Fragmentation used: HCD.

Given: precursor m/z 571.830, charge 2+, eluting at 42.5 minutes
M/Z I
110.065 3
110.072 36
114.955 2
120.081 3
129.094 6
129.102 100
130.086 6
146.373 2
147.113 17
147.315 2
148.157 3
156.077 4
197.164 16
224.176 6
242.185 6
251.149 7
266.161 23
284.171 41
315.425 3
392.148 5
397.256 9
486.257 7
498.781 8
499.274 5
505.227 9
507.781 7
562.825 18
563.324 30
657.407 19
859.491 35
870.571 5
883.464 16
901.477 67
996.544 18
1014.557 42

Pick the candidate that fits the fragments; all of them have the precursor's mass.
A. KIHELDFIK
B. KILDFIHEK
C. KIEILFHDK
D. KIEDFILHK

(D)
Ion matches (b and y): 8 for A, 7 for B, 7 for C and 12 for D.

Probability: 99%
What each peak is:
147.113	y1
284.171	y2
397.256	y3
657.407	y5
901.477	y7
1014.557	y8
507.781	y8²⁺
242.185	b2
486.257	b4
859.491	b7
996.544	b8
498.781	b8²⁺
129.102	y1-H2O
130.086	y1-NH3
266.161	y2-H2O
883.464	y7-H2O
499.274	y8-NH3²⁺
224.176	b2-H2O
562.825	precursor-H2O²⁺
563.324	precursor-NH3²⁺
251.149	LH internal
505.227	IEDF internal
110.072	Imm-H
120.081	Imm-F